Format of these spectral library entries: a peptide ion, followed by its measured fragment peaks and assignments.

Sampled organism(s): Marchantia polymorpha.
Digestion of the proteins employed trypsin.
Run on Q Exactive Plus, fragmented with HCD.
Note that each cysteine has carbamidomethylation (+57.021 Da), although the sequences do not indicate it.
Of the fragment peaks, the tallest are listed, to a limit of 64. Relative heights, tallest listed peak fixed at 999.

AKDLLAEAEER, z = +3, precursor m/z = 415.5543
102.055|472[imm(E)] 120.081|56 129.102|186 130.050|49 155.081|158
155.117|36 158.092|73[y1-NH3] 173.092|205[int(AE-CO)] 175.119|398[y1] 183.076|114[int(AE-H2O)]
183.112|30[b2-NH3] 185.128|42[int(LA)] 199.180|46 200.139|108[b2] 200.631|47
201.087|249[int(AE)] 201.123|91[int(DL-CO)] 208.100|69[y3-H2O 2+] 229.118|117[int(DL)] 234.662|212
248.661|32 252.624|47[y4 2+] 257.173|193 269.123|50 270.181|95
271.177|30 272.123|59[int(AEA)] 276.165|32 286.150|33[y2-H2O] 287.135|64[y2-NH3]
292.691|52 297.154|29[b3-H2O] 304.161|634[y2] 315.166|143[b3] 335.145|41
342.201|126[int(DLL)] 357.214|53[int(KDL)] 383.228|51 385.207|164[int(LAEA)] 397.182|36
398.167|42 400.256|59[a4] 410.238|42[b4-H2O] 413.240|61[int(DLLA)] 428.250|301[b4]
433.203|427[y3] 454.263|35 456.244|30 469.199|31 470.295|61[int(KDLL)]
481.275|31 498.291|76 499.286|127 504.240|999[y4] 513.336|48[a5]
541.332|212[b5] 584.378|43[a6] 612.371|139[b6] 615.272|327[y5-H2O] 616.268|56
633.284|547[y5] 668.298|96 704.320|310[y6] 741.410|52[b7]
Est. probability: 99%

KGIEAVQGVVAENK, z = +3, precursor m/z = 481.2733
101.071|395[imm(Q)] 104.053|275 120.081|103 129.066|77 129.102|999[y1-H2O]
130.068|92 130.086|105[y1-NH3] 136.076|344 143.118|284[int(GI-CO)] 147.113|233[y1]
152.071|99 155.118|67 157.097|62[int(GV)] 157.133|102 171.113|158[int(GI)]
173.128|248 175.089|299 175.118|117 185.128|77 199.180|60
200.139|208 201.123|77 203.085|182 215.139|134 226.118|105
240.133|57 244.128|122[y2-NH3] 256.165|127[int(GVV)] 261.155|380[y2] 274.121|65
275.207|57 280.654|78[y5 2+] 300.155|80[int(GIE)] 363.710|88[b7 2+] 372.186|173[y3-H2O]
390.198|123[y3] 392.220|115[b8 2+] 410.239|66[b4-H2O] 413.723|118[y8-H2O 2+] 428.249|90[b4]
428.746|105 443.296|92 461.235|630[y4] 492.796|74 499.287|631[b5]
519.323|70 560.303|764[y5] 570.363|114[a6] 584.854|62 598.355|550[b6]
615.378|91 618.315|57 620.378|120 620.872|68 655.892|90
716.392|408[y7] 719.363|57 731.399|84 761.400|152 766.410|71[b8-NH3]
783.434|434[b8] 827.429|100[y8-NH3] 856.485|386 882.502|131[b9]
Est. probability: 99%